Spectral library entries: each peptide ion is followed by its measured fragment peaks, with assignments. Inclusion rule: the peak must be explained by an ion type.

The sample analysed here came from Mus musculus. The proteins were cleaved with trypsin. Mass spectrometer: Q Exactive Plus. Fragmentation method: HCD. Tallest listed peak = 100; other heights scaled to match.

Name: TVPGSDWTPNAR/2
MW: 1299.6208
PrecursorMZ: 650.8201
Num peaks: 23
112.087 3 immonium R-NH3
127.087 6 int. PG-CO
155.082 22 int. PG
157.109 3 y1-H2O
158.093 2 y1-NH3
159.092 4 immonium W
173.129 47 a2
175.119 35 y1
197.128 1 int. VP
201.124 13 b2
242.114 13 int. PGS
357.141 33 int. PGSD
440.226 3 y4-NH3
457.253 39 y4
541.756 17 y10-H2O^2
543.221 7 int. PGSDW
550.761 100 y10^2
558.302 21 y5
744.380 32 y6
859.407 11 y7
946.438 19 y8
1003.463 28 y9
1100.516 40 y10
Probability: 99%

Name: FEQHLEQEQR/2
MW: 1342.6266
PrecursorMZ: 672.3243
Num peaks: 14
101.071 33 immonium Q
110.072 50 immonium H
175.119 39 y1
249.124 47 a2
277.119 24 b2
303.181 32 y2
470.235 38 y7^2
525.265 26 y8-H2O^2
525.756 36 y8-NH3^2
526.257 37 y8-NH3^2 isotope
689.318 49 y5
802.406 100 y6
939.453 78 y7
1067.536 24 y8
Probability: 99%